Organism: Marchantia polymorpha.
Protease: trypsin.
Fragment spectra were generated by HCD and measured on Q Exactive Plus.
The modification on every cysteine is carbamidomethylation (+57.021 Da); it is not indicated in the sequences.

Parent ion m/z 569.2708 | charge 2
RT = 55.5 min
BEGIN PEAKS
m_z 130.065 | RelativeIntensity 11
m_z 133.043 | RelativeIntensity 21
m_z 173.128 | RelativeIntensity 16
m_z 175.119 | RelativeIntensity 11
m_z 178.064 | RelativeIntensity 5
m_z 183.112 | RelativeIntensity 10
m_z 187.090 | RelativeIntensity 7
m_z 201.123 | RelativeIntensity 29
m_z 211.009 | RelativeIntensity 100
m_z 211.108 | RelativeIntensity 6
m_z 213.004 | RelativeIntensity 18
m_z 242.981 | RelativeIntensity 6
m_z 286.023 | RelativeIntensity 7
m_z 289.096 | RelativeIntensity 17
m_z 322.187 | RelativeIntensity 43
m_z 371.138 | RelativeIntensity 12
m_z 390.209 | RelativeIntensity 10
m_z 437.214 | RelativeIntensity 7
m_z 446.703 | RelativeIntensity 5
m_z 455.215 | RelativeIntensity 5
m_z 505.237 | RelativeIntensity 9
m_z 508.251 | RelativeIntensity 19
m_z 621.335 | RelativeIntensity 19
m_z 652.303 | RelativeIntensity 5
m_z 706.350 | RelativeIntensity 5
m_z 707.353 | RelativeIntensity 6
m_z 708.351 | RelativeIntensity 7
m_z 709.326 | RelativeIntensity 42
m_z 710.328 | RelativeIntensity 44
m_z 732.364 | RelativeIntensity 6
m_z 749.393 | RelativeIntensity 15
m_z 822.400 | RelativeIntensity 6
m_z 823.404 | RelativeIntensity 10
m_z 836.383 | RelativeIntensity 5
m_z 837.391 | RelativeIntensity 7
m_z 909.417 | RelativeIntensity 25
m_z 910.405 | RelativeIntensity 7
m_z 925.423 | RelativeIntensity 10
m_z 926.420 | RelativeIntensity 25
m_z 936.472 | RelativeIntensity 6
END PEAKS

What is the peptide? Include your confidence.
EVCQIADFR
Probability correct: 0.99

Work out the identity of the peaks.
y2+ (322.187), a2+ (201.123), y7+ (909.417), C(cam) immonium (133.043), y5+ (621.335), y4+ (508.251), y6+ (749.393), b3-H2O+ (371.138), y1+ (175.119), y3+ (437.214), y6-NH3+ (732.364), b2-H2O+ (211.108), y7-NH3++ (446.703), y7++ (455.215)

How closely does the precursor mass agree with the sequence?
Since the calculated m/z is 569.2715, the error works out to -1.2 ppm.

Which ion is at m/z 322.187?
m/z 322.187 is assigned as y2+, that is, the last 2 residues (FR), charge 1+.

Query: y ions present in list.
y1, y2, y3, y4, y5, y6 and y7.